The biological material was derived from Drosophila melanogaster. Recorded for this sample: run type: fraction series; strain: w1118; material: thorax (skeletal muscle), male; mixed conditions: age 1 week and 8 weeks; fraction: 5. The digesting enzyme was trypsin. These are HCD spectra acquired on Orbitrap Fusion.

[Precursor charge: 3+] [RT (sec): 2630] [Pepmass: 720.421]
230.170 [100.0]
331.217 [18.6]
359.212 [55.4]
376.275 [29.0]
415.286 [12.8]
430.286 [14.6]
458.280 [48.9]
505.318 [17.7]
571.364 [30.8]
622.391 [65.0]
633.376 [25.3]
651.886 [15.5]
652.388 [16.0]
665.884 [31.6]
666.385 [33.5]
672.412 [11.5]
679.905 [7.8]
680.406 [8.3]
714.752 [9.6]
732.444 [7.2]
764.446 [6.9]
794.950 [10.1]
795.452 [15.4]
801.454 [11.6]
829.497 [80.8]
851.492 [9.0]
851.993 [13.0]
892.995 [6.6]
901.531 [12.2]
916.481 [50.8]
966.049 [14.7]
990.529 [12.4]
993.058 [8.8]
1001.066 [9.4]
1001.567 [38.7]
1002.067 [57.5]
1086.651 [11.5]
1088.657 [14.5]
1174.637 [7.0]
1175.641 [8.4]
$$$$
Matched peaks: 230.170 whole tag | 331.217 a1 | 359.212 b1 | 376.275 y1 | 415.286 int. GK(+229.16) | 430.286 a2 | 458.280 b2 | 505.318 y2 | 571.364 b3 | 622.391 y7(2+) | 633.376 y3 | 665.884 b8(2+) | 666.385 b8(2+) iso1 | 672.412 b4 | 679.905 y8(2+) | 680.406 y8(2+) iso1 | 714.752 p-17(3+) | 732.444 y4 | 794.950 y10(2+) | 795.452 y10(2+) iso1 | 801.454 b5 | 829.497 y5 | 851.492 y11(2+) | 851.993 y11(2+) iso1 | 916.481 b6
Candidate: (+229.16)-EVITEDGK(+229.16)PVQEK(+229.16)
How sure: 0.99
PTMs: a TMT 6/10/11-plex tag on the N-terminus, a TMT 6/10/11-plex tag on K8 and a TMT 6/10/11-plex tag on K13
Calculated monoisotopic mass: 2158.2454 Da
Bonds covered: 11 of 12
Observed mass: 2158.241 Da